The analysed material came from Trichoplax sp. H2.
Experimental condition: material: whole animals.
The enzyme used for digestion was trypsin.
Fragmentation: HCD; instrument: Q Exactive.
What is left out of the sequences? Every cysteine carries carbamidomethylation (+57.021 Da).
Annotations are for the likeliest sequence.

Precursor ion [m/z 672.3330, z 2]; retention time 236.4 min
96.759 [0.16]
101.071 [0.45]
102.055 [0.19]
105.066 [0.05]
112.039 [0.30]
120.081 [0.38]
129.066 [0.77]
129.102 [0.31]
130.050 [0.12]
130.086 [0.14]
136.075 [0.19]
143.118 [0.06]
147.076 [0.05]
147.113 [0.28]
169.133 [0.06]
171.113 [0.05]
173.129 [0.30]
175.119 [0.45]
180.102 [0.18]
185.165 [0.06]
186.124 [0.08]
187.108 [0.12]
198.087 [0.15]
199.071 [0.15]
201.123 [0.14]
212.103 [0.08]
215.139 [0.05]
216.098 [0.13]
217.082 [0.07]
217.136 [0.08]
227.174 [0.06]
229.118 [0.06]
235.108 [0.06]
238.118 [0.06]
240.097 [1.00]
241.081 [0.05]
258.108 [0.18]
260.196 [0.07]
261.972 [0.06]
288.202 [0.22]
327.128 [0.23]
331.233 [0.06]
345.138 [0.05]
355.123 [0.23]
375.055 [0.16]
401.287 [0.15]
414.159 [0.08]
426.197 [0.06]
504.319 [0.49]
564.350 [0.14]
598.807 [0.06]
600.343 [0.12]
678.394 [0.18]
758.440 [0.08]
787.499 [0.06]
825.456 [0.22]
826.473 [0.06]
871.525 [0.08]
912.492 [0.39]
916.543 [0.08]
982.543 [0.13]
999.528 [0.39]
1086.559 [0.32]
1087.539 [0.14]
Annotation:
- 175.119: y1
- 288.202: y2
- 401.287: y3
- 564.350: y4
- 678.394: y5
- 825.456: y6
- 912.492: y7
- 999.528: y8
- 1086.559: y9
- 130.050: b1
- 258.108: b2
- 345.138: b3
- 598.807: y10-H2O 2+
- 240.097: b2-H2O
- 241.081: b2-NH3
- 327.128: b3-H2O
- 414.159: b4-H2O
- 102.055: a1
- 198.087: int QS-H2O
- 216.098: int QS
- 227.174: int II
- 235.108: int SF
- 101.071: imm. Q
- 120.081: imm. F
- 136.075: imm. Y
Likeliest peptide: [Acetyl]-SQSSSFNYIIR (0.99)
Modifications: acetylation on the N-terminus; Molecular formula: C59H90N16O20; Calculated mass: 1342.6517 Da; Precursor mass error: -0.2 ppm; Share of listed intensity explained: 51%; Cleavages seen: 10 of 10; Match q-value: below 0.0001; Order not shown by the fragments: none